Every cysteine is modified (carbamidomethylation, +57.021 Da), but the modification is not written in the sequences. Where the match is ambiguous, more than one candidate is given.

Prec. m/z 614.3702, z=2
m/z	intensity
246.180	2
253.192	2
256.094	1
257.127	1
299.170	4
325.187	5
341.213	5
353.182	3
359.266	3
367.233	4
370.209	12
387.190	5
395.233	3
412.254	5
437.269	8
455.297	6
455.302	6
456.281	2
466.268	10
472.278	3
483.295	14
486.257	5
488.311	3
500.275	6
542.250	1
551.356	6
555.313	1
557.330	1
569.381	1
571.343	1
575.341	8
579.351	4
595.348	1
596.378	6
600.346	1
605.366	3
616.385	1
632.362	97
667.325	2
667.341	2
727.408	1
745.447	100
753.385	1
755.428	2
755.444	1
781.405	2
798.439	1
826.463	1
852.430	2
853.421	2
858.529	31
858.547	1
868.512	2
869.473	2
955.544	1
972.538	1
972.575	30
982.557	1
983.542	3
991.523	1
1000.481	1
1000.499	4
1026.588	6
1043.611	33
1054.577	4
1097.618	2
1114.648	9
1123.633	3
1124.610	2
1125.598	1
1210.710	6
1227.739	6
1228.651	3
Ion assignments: y2 +VK at 246.180, y3 +I at 359.266, y4 +E at 488.311, y5 +S at 575.341, y6 +G at 632.362, y7 +I at 745.447, y8 +L at 858.529, y9 +N at 972.575, y10 +A at 1043.611, y11 +A at 1114.648, b4 at 370.209, b5 +L at 483.295, b6 +I at 596.378, b9 +GSE at 869.473, b10 +I at 982.557, y5-18 at 557.330, y9-17 at 955.544, y10-17 at 1026.588, y11-17 at 1097.618, b4-17 at 353.182, b5-17 at 466.268, b6-17 at 579.351, a5 at 455.297, p-18^2 at 605.366, p at 1227.739, internal-AAN at 257.127, internal-ANL at 299.170, internal-IGSE at 387.190, internal-ANLI at 412.254
Peptide call: LAANLIGSEIVK (high, 99%)
Elemental formula: C55H98N14O17; Calculated monoisotopic mass: 1226.7234 Da; Error: +2.0 ppm; Matched intensity: 78%; Measured neutral mass: 1226.726 Da; Residues whose order the peaks leave open: V11-K12

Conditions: Material from Chryseobacterium nematophagum was analysed. Experimental condition: material: culture supernatant (secreted proteins); genotype: wild type; time: overnight culture; extract: TCA precipitation. The digesting enzyme was trypsin. The instrument was timsTOF HT.